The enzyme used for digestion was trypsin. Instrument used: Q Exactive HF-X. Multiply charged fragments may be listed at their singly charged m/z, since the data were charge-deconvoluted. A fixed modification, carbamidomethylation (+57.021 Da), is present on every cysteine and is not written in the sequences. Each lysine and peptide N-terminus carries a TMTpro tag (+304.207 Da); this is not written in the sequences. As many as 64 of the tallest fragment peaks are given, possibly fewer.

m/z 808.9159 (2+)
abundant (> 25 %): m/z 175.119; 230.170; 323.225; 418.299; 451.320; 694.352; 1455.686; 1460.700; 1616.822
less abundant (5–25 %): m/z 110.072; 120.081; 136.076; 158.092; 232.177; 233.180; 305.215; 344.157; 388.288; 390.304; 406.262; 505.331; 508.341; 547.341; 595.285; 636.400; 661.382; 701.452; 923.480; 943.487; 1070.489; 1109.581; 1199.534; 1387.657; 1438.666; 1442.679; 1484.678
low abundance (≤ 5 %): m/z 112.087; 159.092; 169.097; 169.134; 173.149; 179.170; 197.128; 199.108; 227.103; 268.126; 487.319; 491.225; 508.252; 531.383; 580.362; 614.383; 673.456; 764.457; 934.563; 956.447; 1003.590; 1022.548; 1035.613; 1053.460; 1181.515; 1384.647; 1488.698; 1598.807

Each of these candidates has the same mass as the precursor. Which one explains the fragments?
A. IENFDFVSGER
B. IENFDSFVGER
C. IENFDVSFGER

C
The number of matched b and y ions is 9 for A, 9 for B and 13 for C.

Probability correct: 99%
Ion assignments: imm R-NH3 = 112.087; imm F = 120.081; y1-NH3 = 158.092; y1 = 175.119; intact tag = 305.215; y3-NH3 = 344.157; a1 = 390.304; b1 = 418.299; y4-NH3 = 491.225; y4 = 508.252; b2 = 547.341; y5 = 595.285; b3 = 661.382; y6 = 694.352; b5 = 923.480; y8 = 956.447; b6 = 1022.548; y9-NH3 = 1053.460; y9 = 1070.489; b7 = 1109.581; y10-H2O = 1181.515; y10 = 1199.534; prec = 1616.822